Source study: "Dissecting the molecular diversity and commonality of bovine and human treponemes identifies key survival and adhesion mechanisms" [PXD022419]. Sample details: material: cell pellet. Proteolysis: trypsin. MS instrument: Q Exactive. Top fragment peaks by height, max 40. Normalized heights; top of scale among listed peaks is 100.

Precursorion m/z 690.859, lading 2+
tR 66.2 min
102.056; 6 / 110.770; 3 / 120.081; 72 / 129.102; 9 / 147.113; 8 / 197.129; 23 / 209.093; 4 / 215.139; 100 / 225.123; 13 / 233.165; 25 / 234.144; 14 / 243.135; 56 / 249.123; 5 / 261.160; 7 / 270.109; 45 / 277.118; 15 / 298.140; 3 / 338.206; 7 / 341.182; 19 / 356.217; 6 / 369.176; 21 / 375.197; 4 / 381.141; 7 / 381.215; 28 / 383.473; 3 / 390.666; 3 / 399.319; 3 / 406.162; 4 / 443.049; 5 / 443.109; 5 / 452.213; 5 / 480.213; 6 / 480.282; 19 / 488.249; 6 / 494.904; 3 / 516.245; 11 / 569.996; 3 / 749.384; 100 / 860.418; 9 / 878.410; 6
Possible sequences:
1. ELLFEPGDVFSK (prob. 99%)
Calculated monoisotopic mass: 1379.6973 Da
Bonds covered: 7 of 11
Observed mass: 1379.703 Da
Peak identities: 147.113 = y1; 234.144 = y2; 381.215 = y3; 480.282 = y4; 749.384 = y7; 375.197 = y7^2; 243.135 = b2; 356.217 = b3; 129.102 = y1-H2O; 860.418 = y8-H2O; 225.123 = b2-H2O; 338.206 = b3-H2O; 102.056 = a1; 215.139 = a2; 233.165 = LF-CO internal; 249.123 = FE-CO internal; 261.160 = LF internal; 270.109 = PGD internal; 277.118 = FE internal; 369.176 = PGDV internal; 516.245 = PGDVF internal; 120.081 = immonium F